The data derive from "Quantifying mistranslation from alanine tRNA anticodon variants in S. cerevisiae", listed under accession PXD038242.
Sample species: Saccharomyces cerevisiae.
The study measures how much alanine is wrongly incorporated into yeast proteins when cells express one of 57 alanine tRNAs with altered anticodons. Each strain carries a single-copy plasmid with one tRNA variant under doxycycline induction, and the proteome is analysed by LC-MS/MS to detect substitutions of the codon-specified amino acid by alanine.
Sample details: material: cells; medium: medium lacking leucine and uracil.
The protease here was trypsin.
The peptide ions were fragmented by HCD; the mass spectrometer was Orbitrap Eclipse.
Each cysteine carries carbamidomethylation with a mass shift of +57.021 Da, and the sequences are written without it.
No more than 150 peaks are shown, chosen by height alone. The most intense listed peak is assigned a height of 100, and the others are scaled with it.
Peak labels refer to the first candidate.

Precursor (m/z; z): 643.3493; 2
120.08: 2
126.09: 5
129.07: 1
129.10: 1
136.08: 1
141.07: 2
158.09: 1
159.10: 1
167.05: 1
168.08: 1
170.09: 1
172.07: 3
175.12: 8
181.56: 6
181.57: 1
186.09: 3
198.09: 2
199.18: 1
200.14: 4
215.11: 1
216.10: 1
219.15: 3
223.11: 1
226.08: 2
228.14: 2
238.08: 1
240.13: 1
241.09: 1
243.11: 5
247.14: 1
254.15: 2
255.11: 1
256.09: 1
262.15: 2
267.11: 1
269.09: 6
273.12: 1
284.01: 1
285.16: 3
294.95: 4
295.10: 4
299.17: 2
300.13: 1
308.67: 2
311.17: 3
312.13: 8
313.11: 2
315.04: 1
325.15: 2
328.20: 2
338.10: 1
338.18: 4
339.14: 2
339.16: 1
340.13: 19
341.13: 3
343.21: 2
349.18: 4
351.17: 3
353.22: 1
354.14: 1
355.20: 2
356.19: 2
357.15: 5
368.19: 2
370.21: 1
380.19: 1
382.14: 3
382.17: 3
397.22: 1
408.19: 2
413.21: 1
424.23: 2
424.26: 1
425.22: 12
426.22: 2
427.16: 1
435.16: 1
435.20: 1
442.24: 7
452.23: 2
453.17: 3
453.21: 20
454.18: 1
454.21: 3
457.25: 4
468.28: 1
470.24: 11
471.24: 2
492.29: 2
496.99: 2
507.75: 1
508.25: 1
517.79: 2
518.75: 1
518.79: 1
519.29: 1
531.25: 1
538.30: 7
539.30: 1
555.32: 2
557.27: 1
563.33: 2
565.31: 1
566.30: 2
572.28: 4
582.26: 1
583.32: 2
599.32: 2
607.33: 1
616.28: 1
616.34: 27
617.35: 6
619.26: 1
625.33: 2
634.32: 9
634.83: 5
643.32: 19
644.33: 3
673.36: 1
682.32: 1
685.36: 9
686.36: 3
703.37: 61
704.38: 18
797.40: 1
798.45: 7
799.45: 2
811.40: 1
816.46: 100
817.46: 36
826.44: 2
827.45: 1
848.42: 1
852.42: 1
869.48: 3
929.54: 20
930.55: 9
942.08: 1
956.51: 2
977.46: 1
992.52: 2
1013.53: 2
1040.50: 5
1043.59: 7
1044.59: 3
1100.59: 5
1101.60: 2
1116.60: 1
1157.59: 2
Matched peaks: 126.09 -> immonium K(ac)-NH3, 129.07 -> int GA, 158.09 -> a3, 168.08 -> b3-H2O, 172.07 -> int GN, 175.12 -> y1, 186.09 -> b3, 200.14 -> int NI-CO, 215.11 -> a4, 228.14 -> int NI, 243.11 -> b4, 262.15 -> y2, 285.16 -> int GNI, 300.13 -> int GAGN, 339.14 -> b5-H2O, 340.13 -> b5-NH3, 341.13 -> b5-NH3 iso1, 349.18 -> y3, 355.20 -> int SPK[Acetyl], 356.19 -> int AGNI, 357.15 -> b5, 442.24 -> a6, 452.23 -> b6-H2O, 453.21 -> b6-NH3, 454.21 -> b6-NH3 iso1, 468.28 -> int ISPK[Acetyl], 470.24 -> b6, 471.24 -> b6 iso1, 519.29 -> y4, 555.32 -> a7, 565.31 -> b7-H2O, 566.30 -> b7-NH3, 583.32 -> b7, 599.32 -> y5-NH3, 616.34 -> y5, 617.35 -> y5 iso1, 685.36 -> y6-H2O, 686.36 -> y6-H2O iso1, 703.37 -> y6, 704.38 -> y6 iso1, 798.45 -> y7-H2O, 799.45 -> y7-H2O iso1, 816.46 -> y7, 817.46 -> y7 iso1, 929.54 -> y8, 930.55 -> y8 iso1, 1043.59 -> y9, 1044.59 -> y9 iso1
Rank 1: GGAGNIISPK[Acetyl]SSR
Conf.: near certain
Modified residues: acetylation on K10; Chemical formula: C53H92N18O19; Error: +4.2 ppm; Intensity explained: 65%; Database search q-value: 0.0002; Source protein: Protein PAR32 (PAR32, Q12515); Location: 239-251; Observed mass: 1284.684 Da; Order not shown by the fragments: G1-A3